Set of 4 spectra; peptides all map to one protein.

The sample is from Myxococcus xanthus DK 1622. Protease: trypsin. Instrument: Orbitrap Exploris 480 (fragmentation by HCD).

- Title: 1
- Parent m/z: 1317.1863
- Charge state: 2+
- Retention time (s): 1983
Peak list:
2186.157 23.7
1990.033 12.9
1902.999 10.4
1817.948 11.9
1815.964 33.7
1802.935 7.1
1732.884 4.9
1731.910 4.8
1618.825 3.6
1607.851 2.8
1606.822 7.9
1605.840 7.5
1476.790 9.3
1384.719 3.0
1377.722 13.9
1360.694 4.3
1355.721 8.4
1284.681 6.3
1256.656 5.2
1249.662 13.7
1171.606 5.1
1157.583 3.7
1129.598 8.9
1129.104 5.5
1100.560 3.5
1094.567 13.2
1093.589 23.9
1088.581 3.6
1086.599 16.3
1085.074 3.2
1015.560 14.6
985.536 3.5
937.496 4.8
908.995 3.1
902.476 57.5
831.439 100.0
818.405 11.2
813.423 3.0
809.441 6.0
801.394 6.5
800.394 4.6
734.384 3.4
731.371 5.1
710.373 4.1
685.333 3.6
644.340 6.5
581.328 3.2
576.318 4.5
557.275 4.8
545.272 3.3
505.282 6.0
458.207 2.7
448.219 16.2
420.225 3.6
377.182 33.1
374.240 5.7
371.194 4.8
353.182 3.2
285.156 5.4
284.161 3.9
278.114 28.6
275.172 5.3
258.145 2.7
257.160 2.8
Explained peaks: [(275.172, "y2"), (374.240, "y3"), (505.282, "y4"), (576.318, "y5"), (734.384, "y7"), (831.439, "y8"), (902.476, "y9"), (1015.560, "y10"), (1086.599, "y11"), (1249.662, "y12"), (1377.722, "y13"), (1476.790, "y14"), (1605.840, "y15"), (1815.964, "y17"), (1902.999, "y18"), (1990.033, "y19"), (2186.157, "y21"), (1093.589, "y21 2+"), (1129.104, "y22 2+"), (278.114, "b2"), (377.182, "b3"), (448.219, "b4"), (545.272, "b5"), (644.340, "b6"), (731.371, "b7"), (818.405, "b8"), (1157.583, "b11"), (1256.656, "b12"), (1384.719, "b13"), (1618.825, "b15"), (1731.910, "b16"), (1802.935, "b17"), (257.160, "y2-H2O"), (258.145, "y2-NH3"), (813.423, "y8-H2O"), (1360.694, "y13-NH3"), (1085.074, "y21-NH3 2+"), (800.394, "b8-H2O"), (420.225, "a4"), (284.161, "int(PVS)"), (285.156, "int(NVA)"), (371.194, "int(PVSS)"), (458.207, "int(PGTAM)"), (557.275, "int(PGTAMV)"), (581.328, "int(PVSSPI)"), (1129.598, "y22 2+ iso1")]
Putative peptide: YNVAPVSSPIEVQYAIAPGTAMVQK [0.99]

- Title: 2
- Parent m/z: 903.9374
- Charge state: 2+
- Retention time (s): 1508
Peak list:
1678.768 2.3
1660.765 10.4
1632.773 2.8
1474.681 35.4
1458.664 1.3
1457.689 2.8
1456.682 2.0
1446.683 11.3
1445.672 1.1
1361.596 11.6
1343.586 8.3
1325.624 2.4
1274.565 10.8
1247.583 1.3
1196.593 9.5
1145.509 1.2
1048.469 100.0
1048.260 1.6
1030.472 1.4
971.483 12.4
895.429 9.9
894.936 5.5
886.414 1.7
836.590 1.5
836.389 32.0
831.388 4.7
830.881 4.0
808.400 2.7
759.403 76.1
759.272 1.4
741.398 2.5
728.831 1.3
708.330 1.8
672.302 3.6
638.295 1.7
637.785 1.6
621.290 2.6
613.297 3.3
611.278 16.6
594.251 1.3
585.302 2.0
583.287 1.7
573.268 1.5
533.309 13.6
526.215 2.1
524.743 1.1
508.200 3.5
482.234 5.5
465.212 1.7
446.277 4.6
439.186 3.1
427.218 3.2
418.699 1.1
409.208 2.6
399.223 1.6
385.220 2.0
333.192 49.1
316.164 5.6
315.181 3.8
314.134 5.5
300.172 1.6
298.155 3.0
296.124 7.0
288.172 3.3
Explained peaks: [(333.192, "y2"), (446.277, "y3"), (533.309, "y4"), (759.403, "y6"), (971.483, "y8"), (1196.593, "y10"), (482.234, "b4"), (611.278, "b5"), (708.330, "b6"), (836.389, "b7"), (418.699, "b7 2+"), (1048.469, "b9"), (524.743, "b9 2+"), (573.268, "b10 2+"), (1274.565, "b11"), (637.785, "b11 2+"), (1361.596, "b12"), (1474.681, "b13"), (1660.765, "b14"), (830.881, "b14 2+"), (315.181, "y2-H2O"), (316.164, "y2-NH3"), (741.398, "y6-H2O"), (465.212, "b4-NH3"), (594.251, "b5-NH3"), (1343.586, "b12-H2O"), (672.302, "b12-H2O 2+"), (1456.682, "b13-H2O"), (728.831, "b13-H2O 2+"), (583.287, "a5"), (1446.683, "a13"), (1632.773, "a14"), (894.936, "precursor-H2O 2+"), (895.429, "precursor-NH3 2+"), (296.124, "int(PES-H2O)"), (300.172, "int(IW)"), (314.134, "int(PES)"), (427.218, "int(PESI)"), (439.186, "int(PDPE)"), (526.215, "int(PDPES)"), (613.297, "int(PESIW)"), (831.388, "b14 2+ iso1"), (1457.689, "b13-H2O iso1")]
Putative peptide: [Gln->pyro-Glu]-QVRDEPQPDPESIWK [0.99]

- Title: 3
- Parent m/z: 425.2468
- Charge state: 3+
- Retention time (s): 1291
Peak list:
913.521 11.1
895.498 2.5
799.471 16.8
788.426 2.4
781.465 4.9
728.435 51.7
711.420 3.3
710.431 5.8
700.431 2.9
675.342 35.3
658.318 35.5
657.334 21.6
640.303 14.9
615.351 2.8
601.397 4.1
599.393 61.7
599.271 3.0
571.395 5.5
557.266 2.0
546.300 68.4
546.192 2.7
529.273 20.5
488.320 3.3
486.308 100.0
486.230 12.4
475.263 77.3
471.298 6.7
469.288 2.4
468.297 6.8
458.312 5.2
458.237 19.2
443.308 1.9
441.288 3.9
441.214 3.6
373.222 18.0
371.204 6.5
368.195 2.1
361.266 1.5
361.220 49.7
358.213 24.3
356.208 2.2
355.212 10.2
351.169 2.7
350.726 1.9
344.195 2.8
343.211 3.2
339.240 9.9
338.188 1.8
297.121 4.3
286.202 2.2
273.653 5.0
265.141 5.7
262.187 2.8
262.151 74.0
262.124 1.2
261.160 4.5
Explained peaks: [(262.151, "y2"), (361.220, "y3"), (475.263, "y4"), (546.300, "y5"), (273.653, "y5 2+"), (675.342, "y6"), (788.426, "y7"), (373.222, "b3"), (486.308, "b4"), (599.393, "b5"), (728.435, "b6"), (799.471, "b7"), (913.521, "b8"), (343.211, "y3-H2O"), (344.195, "y3-NH3"), (458.237, "y4-NH3"), (529.273, "y5-NH3"), (265.141, "y5-NH3 2+"), (657.334, "y6-H2O"), (658.318, "y6-NH3"), (355.212, "b3-H2O"), (468.297, "b4-H2O"), (710.431, "b6-H2O"), (356.208, "b6-NH3 2+"), (781.465, "b7-H2O"), (895.498, "b8-H2O"), (458.312, "a4"), (571.395, "a5"), (261.160, "int(FL)"), (358.213, "int(PFL)"), (471.298, "int(PFLL)")]
Putative peptide: KPFLLEANVSR [0.99]

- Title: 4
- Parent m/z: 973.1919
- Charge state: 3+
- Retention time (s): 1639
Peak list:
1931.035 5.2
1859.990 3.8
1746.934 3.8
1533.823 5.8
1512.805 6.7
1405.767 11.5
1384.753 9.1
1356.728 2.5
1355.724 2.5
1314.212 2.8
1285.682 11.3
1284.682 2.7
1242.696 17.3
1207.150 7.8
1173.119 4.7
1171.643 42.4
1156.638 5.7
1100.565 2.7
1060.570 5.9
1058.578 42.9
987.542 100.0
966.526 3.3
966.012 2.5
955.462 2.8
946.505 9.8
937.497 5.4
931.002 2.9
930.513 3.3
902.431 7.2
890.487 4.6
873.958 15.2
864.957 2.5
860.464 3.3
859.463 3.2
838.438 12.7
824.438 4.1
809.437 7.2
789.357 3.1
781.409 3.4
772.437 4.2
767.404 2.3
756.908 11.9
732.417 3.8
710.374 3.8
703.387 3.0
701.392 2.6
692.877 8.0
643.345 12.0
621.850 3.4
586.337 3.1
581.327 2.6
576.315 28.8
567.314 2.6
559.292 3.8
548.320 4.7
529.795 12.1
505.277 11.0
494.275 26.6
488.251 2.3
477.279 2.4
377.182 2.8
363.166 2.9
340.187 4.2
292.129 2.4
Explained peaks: [(732.417, "y6"), (890.487, "y8"), (987.542, "y9"), (494.275, "y9 2+"), (1058.578, "y10"), (529.795, "y10 2+"), (586.337, "y11 2+"), (1242.696, "y12"), (621.850, "y12 2+"), (1405.767, "y13"), (703.387, "y13 2+"), (1533.823, "y14"), (767.404, "y14 2+"), (1207.150, "y23 2+"), (505.277, "b4"), (576.315, "b5"), (772.437, "b7"), (859.463, "b8"), (946.505, "b9"), (1156.638, "b11"), (1285.682, "b12"), (643.345, "b12 2+"), (1384.753, "b13"), (692.877, "b13 2+"), (1512.805, "b14"), (756.908, "b14 2+"), (838.438, "b15 2+"), (873.958, "b16 2+"), (1859.990, "b17"), (930.513, "b17 2+"), (1931.035, "b18"), (966.012, "b18 2+"), (488.251, "b4-NH3"), (559.292, "b5-NH3"), (864.957, "b16-H2O 2+"), (548.320, "a5"), (292.129, "int(QY)"), (340.187, "int(PIE)"), (363.166, "int(QYA)"), (377.182, "int(YNV)"), (567.314, "int(PIEVQ)"), (581.327, "int(PVSSPI)"), (860.464, "b8 iso1")]
Putative peptide: KYNVAPVSSPIEVQYAIAPGTAMVQKR [0.99]

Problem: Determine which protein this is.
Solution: 2-oxoisovalerate dehydrogenase subunit alpha (MXAN_4564, Q1D3P1).

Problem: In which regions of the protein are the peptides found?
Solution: KYNVAPVSSPIEVQYAIAPGTAMVQKR (125-151), YNVAPVSSPIEVQYAIAPGTAMVQK (126-150), KPFLLEANVSR (250-260), QVRDEPQPDPESIWK (315-329).

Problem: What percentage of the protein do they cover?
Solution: The coverage comes to 53 of 336 residues, or 16%.